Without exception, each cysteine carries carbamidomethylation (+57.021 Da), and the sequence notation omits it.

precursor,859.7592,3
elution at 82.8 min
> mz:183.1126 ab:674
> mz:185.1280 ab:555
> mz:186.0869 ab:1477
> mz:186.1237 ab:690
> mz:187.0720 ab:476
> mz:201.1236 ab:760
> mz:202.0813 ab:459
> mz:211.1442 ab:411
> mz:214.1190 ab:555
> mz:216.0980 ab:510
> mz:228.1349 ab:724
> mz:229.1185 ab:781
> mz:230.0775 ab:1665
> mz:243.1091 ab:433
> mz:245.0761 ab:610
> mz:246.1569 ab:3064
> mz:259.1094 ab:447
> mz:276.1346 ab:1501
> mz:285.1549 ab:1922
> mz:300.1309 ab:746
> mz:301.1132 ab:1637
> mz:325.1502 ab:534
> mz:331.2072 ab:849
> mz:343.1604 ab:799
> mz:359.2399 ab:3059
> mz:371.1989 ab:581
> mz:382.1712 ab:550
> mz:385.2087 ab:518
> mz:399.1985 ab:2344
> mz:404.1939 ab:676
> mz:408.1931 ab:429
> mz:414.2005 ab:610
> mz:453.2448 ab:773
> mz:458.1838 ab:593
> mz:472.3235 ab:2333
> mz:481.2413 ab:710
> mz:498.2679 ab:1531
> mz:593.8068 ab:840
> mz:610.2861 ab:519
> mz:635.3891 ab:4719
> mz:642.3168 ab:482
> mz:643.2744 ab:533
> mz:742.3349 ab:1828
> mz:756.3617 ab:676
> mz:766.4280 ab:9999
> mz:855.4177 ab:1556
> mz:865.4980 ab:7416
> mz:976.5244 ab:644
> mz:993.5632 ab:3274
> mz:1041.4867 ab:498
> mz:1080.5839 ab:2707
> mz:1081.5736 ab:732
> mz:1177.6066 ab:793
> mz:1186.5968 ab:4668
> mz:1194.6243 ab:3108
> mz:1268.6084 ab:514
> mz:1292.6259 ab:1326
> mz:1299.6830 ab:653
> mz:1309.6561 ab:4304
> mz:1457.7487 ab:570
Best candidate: VGQNVEDIADNLDNSQVMYILAR [99%]
Modified residues: none; Calculated mass: 2576.2541 Da; Error: +0.7 ppm; Intensity explained: 82%; Bond coverage: 16 of 22; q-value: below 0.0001; Organism: Dreissena polymorpha; Neutral mass: 2576.256 Da; Order not fixed by the main ion series: V1-Q3, E6-D7, A9-D10, N11-L12, A22-R23
Peak labels:
mz,ion
766.43,y6+
865.50,y7+
635.39,y5+
1309.66,y11+
993.56,y8+
1194.62,y10+
246.16,y2+
359.24,y3+
1080.58,y9+
399.20,b4+
472.32,y4+
285.15,b3+
742.33,b7+
230.08,internal DN
301.11,internal ADN
855.42,b8+
498.27,b5+
186.09,internal GQ
1292.63,y11-NH3+
343.16,internal NVE
1177.61,y10-NH3+
229.12,internal VE
201.12,internal VE-CO
300.13,internal GQN
228.13,internal NL
481.24,b5-NH3+
186.12,internal NV-CO
976.52,y8-NH3+
245.08,internal ED
414.20,internal IADN
185.13,internal IA
214.12,internal NV
382.17,b4-NH3+
325.15,internal NVE-H2O
610.29,b6-NH3+
1268.61,b12+
216.10,internal SQ
1041.49,b10+
187.07,internal AD
202.08,internal NS
243.11,internal QN
408.19,internal MYI

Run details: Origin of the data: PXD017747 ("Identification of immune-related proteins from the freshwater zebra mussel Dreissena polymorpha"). Organism(s): Dreissena polymorpha. Proteins were cut into peptides with trypsin. Analysis was carried out on Q Exactive HF.